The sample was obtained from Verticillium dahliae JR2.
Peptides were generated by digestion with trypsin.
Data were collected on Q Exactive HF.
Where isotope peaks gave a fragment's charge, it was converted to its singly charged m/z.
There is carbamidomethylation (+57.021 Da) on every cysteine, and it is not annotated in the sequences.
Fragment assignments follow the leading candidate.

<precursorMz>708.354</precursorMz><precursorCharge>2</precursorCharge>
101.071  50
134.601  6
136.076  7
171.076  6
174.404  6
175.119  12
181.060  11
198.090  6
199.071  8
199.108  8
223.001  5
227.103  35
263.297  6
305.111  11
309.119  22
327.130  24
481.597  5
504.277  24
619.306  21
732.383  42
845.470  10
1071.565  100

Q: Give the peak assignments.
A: 175.119 y1+ | 504.277 y4+ | 619.306 y5+ | 732.383 y6+ | 845.470 y7+ | 1071.565 y9+ | 199.071 b2-H2O+ | 327.130 b3-H2O+ | 199.108 int. PE-CO | 227.103 int. PE | 101.071 imm(Q)

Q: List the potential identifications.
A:
  ESQPEIIDSLER | 99%

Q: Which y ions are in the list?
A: y1, y4, y5, y6, y7 and y9.

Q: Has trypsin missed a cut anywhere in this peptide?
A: Zero.

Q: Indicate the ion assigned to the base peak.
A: Identity of m/z 1071.565: y9+ - the last 9 residues (PEIIDSLER), charge 1+.

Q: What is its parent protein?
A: Clp R domain-containing protein (BJF96_g1739, A0A2J8CNB6), residues 424 to 435.